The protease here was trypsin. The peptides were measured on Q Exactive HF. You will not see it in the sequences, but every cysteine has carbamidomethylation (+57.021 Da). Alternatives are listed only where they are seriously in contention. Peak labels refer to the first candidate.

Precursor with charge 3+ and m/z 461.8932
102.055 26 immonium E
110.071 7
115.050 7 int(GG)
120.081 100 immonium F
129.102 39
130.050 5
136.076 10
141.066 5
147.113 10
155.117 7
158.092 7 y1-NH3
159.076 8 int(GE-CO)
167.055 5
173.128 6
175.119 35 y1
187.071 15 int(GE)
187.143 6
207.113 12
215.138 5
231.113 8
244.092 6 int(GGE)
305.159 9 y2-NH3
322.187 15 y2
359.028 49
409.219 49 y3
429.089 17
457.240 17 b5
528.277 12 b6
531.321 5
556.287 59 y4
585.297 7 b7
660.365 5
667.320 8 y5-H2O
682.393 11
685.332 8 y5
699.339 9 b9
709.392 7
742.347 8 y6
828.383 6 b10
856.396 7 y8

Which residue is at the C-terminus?
Arginine, i.e. R.

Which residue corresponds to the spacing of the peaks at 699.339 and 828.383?
For a gap of 129.044, the match is glutamate (E), with residue mass 129.043.

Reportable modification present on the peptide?
No, nothing to report.

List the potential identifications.
KAEAGAGGGEFSFR
Probability: 99%

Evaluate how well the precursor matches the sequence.
The deviation from the calculated m/z of 461.8932 is -0.1 ppm.

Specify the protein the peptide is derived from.
Plectin/eS10 N-terminal domain-containing protein (DPMN_001113, A0A9D4MJB4), residues 136 to 149.